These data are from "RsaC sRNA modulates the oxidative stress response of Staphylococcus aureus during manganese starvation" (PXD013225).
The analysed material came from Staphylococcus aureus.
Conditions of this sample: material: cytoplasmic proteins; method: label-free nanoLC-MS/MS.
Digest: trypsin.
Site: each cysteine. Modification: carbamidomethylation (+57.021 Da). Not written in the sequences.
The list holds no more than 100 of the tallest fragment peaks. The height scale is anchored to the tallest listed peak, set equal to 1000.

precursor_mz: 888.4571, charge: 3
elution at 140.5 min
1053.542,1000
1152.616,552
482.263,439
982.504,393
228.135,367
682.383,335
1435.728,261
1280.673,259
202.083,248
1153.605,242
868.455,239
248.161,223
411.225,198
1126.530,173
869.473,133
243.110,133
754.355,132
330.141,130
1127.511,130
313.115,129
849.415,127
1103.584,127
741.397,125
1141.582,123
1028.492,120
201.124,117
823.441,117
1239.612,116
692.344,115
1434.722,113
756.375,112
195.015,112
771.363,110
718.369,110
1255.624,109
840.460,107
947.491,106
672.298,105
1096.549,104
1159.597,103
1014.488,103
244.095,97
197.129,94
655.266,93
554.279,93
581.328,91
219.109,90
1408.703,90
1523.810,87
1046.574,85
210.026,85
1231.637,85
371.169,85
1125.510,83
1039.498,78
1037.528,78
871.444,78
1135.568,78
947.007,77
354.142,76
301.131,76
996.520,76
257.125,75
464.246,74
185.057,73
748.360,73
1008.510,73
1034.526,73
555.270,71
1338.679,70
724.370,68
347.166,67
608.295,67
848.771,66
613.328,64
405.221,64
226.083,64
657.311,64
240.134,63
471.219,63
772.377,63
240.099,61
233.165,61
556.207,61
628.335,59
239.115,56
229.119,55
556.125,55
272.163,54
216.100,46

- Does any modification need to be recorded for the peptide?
  No modifications to list.

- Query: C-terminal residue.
  It is lysine (K).

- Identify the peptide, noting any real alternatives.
  SNQQDVVKELNQQVANWTVAYTK
Confidence in the match: secure

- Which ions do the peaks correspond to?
  b2-17 (185.06); int(TV) (201.12); b2 (202.08); int(QD-28) (216.10); int(LN) (228.14); int(NQ) (243.11); int(QD) (244.10); y2 (248.16); int(QQ) (257.13); int(NW) (301.13); b3-17 (313.12); b3 (330.14); int(NQQ) (371.17); y3 (411.23); y4-18 (464.25); int(QQDV) (471.22); y4 (482.26); b5-17 (556.21); y5 (581.33); b6-17 (655.27); b6 (672.30); y6 (682.38); b12(2+) (692.34); b13(2+) (756.38); b7 (771.36); y7 (868.46); y16(2+) (947.01); y8 (982.50); y17(2+) (996.52); b9 (1028.49); y9 (1053.54); y19(2+) (1103.58); y10-17 (1135.57); b10 (1141.58); y10 (1152.62); y21(2+) (1231.64); b11 (1255.62); y11 (1280.67); y12 (1408.70)

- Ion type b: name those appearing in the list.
  b2, b3, b6, b7, b9, b10, b11, b12 and b13.

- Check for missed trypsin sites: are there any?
  Cleavage was missed after K8, for a total of 1.

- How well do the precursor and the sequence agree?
  The computed m/z is 888.4523; the error is therefore +5.4 ppm.

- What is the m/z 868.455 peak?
  That's y7 at m/z 868.455, in other words the last 7 residues (WTVAYTK), charge 1+.